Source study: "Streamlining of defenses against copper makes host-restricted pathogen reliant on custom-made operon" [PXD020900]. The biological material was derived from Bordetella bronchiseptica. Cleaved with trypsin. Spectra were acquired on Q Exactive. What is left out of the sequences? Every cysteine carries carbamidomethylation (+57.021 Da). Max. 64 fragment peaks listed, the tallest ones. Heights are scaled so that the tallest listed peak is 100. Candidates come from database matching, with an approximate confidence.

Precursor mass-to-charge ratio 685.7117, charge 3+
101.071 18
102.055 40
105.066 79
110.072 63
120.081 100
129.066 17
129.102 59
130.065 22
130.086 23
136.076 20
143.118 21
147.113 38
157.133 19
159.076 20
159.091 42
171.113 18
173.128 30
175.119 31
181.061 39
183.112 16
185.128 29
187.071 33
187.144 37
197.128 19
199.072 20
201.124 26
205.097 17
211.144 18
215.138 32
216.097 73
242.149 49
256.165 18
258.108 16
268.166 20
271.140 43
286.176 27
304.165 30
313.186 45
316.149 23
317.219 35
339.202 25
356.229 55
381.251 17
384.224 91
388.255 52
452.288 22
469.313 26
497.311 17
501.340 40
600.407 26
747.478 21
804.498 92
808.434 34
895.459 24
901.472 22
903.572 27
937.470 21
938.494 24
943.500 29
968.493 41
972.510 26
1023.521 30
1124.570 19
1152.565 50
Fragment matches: 120.081 -> immonium F, 804.498 -> y_8, 216.097 -> b_2, 129.102 -> y_1-H2O, 388.255 -> y_4, 1152.565 -> b_11, 242.149 -> int IAG, 501.340 -> y_5, 102.055 -> immonium E, 147.113 -> y_1, 317.219 -> y_3, 808.434 -> b_7, 1023.521 -> b_10, 304.165 -> int VGF, 903.572 -> y_9, 600.407 -> y_6, 895.459 -> b_8, 130.086 -> y_1-NH3, 452.288 -> y_9^2, 747.478 -> y_7, 199.072 -> b_2-NH3, 1124.570 -> a_11, 101.071 -> immonium Q, 258.108 -> int AGE
Proposed peptides:
* SQPRPELSAGEVGFVIAGIK - 0.99
Modified residues: none
Monoisotopic mass: 2054.1160 Da
Mass error: -1.3 ppm
Share of listed intensity explained: 44%
Bonds covered: 12 of 19
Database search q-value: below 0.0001
Species: Bordetella bronchiseptica
Precursor neutral mass: 2054.113 Da
Order not fixed by the main ion series: S1-Q2, P3-L7, A9-G10, G18-I19